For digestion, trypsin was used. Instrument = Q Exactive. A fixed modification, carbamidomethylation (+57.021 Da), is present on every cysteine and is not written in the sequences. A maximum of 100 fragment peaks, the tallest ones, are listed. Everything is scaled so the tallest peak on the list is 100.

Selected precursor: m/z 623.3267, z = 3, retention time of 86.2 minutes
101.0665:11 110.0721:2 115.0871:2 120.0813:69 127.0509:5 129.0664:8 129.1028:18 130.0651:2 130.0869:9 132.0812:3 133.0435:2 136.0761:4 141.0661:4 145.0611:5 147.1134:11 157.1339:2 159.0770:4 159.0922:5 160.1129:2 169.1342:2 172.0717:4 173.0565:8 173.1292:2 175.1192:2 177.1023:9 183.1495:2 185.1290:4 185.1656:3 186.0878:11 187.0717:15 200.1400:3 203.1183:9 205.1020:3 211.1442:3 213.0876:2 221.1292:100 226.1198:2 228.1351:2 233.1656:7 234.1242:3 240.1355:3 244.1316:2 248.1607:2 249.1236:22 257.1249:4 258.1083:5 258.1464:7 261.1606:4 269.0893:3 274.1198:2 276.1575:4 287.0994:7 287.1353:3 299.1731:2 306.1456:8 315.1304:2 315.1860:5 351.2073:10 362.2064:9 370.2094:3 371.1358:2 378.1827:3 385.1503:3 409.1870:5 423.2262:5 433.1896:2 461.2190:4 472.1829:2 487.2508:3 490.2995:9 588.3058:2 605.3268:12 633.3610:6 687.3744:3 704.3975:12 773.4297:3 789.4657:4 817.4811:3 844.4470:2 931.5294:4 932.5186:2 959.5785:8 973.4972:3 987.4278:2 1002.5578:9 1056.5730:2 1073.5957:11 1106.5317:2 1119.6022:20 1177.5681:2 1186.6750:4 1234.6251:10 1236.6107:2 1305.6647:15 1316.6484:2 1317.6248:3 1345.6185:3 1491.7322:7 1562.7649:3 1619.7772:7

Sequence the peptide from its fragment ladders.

Precursor (3+) at m/z 623.3267: neutral mass 1866.958 Da.

y ladder, read from the C-terminal end, beginning with water plus a proton (19.018):
y1 147.1134: +128.0956 = K
y2 248.1607: +101.0473 = T
y3 362.2064: +114.0457 = N
y4 490.2995: +128.0931 = K
y5 605.3268: +115.0273 = D
y6 704.3975: +99.0707 = V
y7 817.4811: +113.0836 = L/I
y8 931.5294: +114.0483 = N
y9 1002.5578: +71.0284 = A
y10 1073.5957: +71.0379 = A
y11 1186.6750: +113.0793 = L/I
Spacing between the final y ion and MH+: 681.29 = an unassigned stretch

Start at 1.007 (a proton) and follow the b series from the N-terminus:
b2 173.0565: +172.0492 = a gap (could be D + G, in either order)
b3 287.0994: +114.0429 = N

b 287.0994 plus y 1186.6750 differs from the neutral mass plus two protons by 395.20 = an unassigned stretch

The steps fix <172.0492>N<395.20>LAANLVDKNTK, where a mass stands for residues that they leave open. L stands for leucine or isoleucine, which have the same mass.

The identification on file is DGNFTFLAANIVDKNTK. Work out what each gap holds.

- DG: calculated 172.048, observed 172.0492
- FTF: calculated 395.185, observed 395.20
Total: 1866.948 Da calculated, 1866.958 Da from the precursor.

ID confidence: confident
Annotation: 120.0813 is imm F; 129.1028 is y1-H2O; 130.0869 is y1-NH3; 145.0611 is a2; 147.1134 is y1; 173.0565 is b2; 248.1607 is y2; 257.1249 is int(AAN); 269.0893 is b3-H2O; 287.0994 is b3; 299.1731 is int(ANI); 362.2064 is y3; 370.2094 is int(LAAN); 490.2995 is y4; 588.3058 is y5-NH3; 605.3268 is y5; 687.3744 is y6-NH3; 704.3975 is y6; 817.4811 is y7; 931.5294 is y8; 1002.5578 is y9; 1056.5730 is y10-NH3; 1073.5957 is y10; 1186.6750 is y11
Probable second peptide in the scan: TFGAGEADCGLRPLFEK, charge 3, m/z 623.31; its peaks: 249.1236 is b2; 276.1575 is y2; 306.1456 is b3; 423.2262 is y3; 633.3610 is y5; 789.4657 is y6; 1119.6022 is y9; 1234.6251 is y10; 1305.6647 is y11; 1491.7322 is y13; 1562.7649 is y14